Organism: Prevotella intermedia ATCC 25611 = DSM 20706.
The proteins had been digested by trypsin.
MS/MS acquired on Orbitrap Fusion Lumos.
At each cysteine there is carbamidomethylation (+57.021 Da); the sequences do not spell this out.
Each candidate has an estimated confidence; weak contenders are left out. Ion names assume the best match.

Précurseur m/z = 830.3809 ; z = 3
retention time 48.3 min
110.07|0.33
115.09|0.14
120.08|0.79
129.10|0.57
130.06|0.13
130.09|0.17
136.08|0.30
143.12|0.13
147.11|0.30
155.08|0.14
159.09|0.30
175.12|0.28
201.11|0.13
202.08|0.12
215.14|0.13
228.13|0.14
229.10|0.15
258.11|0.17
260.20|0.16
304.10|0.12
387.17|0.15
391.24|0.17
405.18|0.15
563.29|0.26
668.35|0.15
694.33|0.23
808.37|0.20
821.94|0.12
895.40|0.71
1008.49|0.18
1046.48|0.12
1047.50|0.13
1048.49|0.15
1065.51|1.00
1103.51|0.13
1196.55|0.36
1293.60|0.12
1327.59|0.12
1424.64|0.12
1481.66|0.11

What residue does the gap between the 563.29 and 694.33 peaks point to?
The gap equals 131.04 and corresponds to methionine (M), which has a residue mass of 131.04.

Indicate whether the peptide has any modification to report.
None to report.

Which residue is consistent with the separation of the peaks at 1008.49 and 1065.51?
The residue matching the gap of 57.02 is glycine (G), residue mass 57.02.

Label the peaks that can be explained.
147.11: y1
260.20: y2
391.24: y3
563.29: y5
694.33: y6
808.37: y7
895.40: y8
1196.55: y11
1327.59: y12
1008.49: b8
1065.51: b9
1293.60: b11
1424.64: b12
1481.66: b13
129.10: y1-18
130.09: y1-17
1047.50: b9-18
155.08: internal-GP
201.11: internal-PM-28
202.08: internal-SN
229.10: internal-PM
258.11: internal-EQ
304.10: internal-MGD
387.17: internal-EQF-18
405.18: internal-EQF
120.08: imm F

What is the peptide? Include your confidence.
- AKEQFEQFGPMMGLSNMGDMIK | very high, 99%

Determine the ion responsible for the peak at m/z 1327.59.
m/z 1327.59: y12, the last 12 residues (MMGLSNMGDMIK), charge 1+.

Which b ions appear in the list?
b8, b9, b11, b12 and b13.